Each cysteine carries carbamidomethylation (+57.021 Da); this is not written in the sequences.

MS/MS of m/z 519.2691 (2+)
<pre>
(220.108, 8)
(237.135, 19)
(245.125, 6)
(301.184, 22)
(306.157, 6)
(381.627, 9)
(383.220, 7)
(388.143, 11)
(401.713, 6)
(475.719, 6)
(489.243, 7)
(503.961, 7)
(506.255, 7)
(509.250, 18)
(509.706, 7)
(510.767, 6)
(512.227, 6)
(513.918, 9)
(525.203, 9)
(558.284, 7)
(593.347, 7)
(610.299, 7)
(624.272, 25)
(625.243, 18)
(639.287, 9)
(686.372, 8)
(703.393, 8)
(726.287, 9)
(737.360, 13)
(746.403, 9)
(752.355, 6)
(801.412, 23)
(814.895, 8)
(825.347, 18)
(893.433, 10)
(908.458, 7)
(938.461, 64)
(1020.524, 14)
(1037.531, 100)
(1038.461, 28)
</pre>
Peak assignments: 237.135 b2, 301.184 y3, 388.143 internal DSNA, 510.767 p-NH3 2+, 624.272 b6, 686.372 y7, 737.360 b7, 801.412 y8, 938.461 y9, 1037.531 p
Best candidate: VHDSNALPGK
Match probability: 0.99
PTMs: none
Molecular formula: C44H72N14O15
Matched intensity: 51%
Bonds covered: 5 of 9
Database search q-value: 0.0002
Protein: UDP-N-acetylglucosamine--N-acetylmuramyl-(pentapeptide) pyrophosphoryl-undecaprenol N-acetylglucosamine transferase (murG, B2UPW1)
Protein positions: 129-138
Residues the ladder does not order: S4-A6, P8-K10

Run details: Origin (species): Akkermansia muciniphila ATCC BAA-835. The sample: strain: ATCC BAA-835; treatment: monoculture; medium: BHI base medium; material: cell pellet; time: 24 h. Enzyme used for proteolysis: trypsin. Mass spectrometer: timsTOF Pro.